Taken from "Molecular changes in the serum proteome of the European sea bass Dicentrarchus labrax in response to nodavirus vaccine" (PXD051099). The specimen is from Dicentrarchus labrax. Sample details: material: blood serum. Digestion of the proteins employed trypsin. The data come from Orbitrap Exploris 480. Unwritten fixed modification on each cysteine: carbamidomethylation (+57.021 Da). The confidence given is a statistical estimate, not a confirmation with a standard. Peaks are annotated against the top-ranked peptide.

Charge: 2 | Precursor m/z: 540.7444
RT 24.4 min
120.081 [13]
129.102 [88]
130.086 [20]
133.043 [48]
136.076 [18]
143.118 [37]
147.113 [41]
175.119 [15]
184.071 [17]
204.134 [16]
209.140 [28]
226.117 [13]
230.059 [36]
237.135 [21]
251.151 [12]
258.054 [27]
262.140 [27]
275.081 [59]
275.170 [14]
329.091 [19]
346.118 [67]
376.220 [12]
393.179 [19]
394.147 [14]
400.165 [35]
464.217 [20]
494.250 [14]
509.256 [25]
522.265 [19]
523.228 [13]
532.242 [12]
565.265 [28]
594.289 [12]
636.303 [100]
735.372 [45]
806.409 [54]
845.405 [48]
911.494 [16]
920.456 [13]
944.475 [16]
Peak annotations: 147.113 = y1 | 262.140 = y2 | 393.179 = y3 | 464.217 = y4 | 565.265 = y5 | 636.303 = y6 | 735.372 = y7 | 806.409 = y8 | 920.456 = y9 | 275.081 = b2 | 346.118 = b3 | 129.102 = y1-H2O | 130.086 = y1-NH3 | 258.054 = b2-NH3 | 329.091 = b3-NH3 | 133.043 = a1
Call: CNAVATAMDK
Reliability: 0.99
Modifications: only the fixed ones | Molecular formula: C42H73N13O16S2 | Error: +0.3 ppm | Intensity explained: 59% | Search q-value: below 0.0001 | Source protein: Apolipoprotein Ba (apoba, A0A8C4DSJ0) | Protein positions: 1550-1559 | Organism: Dicentrarchus labrax | Precursor neutral mass: 1079.474 Da | Residues the ladder does not order: none